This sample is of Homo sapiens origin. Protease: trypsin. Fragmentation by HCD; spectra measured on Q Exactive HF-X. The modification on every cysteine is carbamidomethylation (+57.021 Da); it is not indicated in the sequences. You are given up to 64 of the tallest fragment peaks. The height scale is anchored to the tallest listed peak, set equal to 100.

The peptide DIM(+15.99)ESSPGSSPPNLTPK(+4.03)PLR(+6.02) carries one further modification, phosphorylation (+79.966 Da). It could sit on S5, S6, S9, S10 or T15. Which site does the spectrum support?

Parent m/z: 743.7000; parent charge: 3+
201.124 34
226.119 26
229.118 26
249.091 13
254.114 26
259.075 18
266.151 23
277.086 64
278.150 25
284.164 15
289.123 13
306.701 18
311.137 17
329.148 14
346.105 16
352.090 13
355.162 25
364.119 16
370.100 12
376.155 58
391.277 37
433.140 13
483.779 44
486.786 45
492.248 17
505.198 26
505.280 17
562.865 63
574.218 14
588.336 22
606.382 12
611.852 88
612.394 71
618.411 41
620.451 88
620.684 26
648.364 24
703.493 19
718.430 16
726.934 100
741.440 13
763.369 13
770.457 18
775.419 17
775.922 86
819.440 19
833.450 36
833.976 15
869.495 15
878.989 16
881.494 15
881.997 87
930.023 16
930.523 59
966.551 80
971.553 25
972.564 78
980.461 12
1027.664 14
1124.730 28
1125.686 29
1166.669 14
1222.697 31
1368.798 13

Modified at T15: DIM(+15.99)ESSPGSSPPNLT(+79.97)PK(+4.03)PLR(+6.02). On the basis of y10^2 at 611.852 and y10 at 1222.697, the site that fits is T15, not S10. The observation of y10^2 at 611.852 and y10 at 1222.697 is consistent with T15 and inconsistent with S9. When tested against y10^2 at 611.852, y14^2 at 775.922 and y10 at 1222.697, the placement at T15 holds and the placement at S6 does not.

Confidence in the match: 0.99
Annotated peaks: 726.934 = y14-98^2; 611.852 = y10^2; 620.451 = y5; 775.922 = y14^2; 562.865 = y10-98^2; 376.155 = b3; 391.277 = y3; 201.124 = a2; 1222.697 = y10; 1124.730 = y10-98; 505.198 = b4; 229.118 = b2; 819.440 = y15^2; 703.493 = y6-98; 364.119 = M(+15.99)ES internal; 346.105 = M(+15.99)ES-18 internal; 574.218 = b5-18; 1027.664 = y9-98; 329.148 = SSPG internal; 606.382 = y11-98^2